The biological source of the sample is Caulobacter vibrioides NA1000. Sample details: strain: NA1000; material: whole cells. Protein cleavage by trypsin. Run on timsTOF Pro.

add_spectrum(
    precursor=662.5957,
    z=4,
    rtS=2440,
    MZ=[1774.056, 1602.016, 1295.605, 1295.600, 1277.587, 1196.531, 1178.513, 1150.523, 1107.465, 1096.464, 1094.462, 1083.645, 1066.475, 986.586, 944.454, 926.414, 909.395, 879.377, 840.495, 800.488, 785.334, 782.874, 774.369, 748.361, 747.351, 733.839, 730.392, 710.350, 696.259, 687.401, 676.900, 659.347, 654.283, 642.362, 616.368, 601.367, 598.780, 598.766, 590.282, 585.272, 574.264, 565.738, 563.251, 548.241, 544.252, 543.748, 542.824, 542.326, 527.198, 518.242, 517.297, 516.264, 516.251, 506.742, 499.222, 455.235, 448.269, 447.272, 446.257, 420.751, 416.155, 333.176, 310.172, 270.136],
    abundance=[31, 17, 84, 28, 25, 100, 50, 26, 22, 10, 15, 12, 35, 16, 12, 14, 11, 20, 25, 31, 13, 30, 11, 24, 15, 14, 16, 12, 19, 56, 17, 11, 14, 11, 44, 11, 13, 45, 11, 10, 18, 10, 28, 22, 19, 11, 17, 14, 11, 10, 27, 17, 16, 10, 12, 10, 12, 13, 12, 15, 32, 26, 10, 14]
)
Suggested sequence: DHYKPQGPSDAVPTAPVSIAVALADK (prob. 99%)
Modifications: none
Theoretical neutral mass: 2646.3653 Da
Error: -4.4 ppm
Backbone bonds with an ion: 14 of 25
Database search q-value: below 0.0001
Source protein: Glycine--tRNA ligase beta subunit (glyS, A0A0H3C804)
Observed mass: 2646.354 Da
Stretches of unproven order: D1-Y3, P5-D10, P13-T14, V17-S18, A24-K26
Peak annotations:
333.176 → y3
446.257 → y4
517.297 → y5
616.368 → y6
687.401 → y7
800.488 → y8
986.586 → y10
1083.645 → y11
542.326 → y11^2
676.900 → y14^2
416.155 → b3
544.252 → b4
563.251 → b10^2
1196.531 → b11
598.766 → b11^2
1295.600 → b12
747.351 → b14^2
782.874 → b15^2
1178.513 → b11-H2O
1277.587 → b12-H2O
774.369 → b15-NH3^2
542.824 → y11^2 13C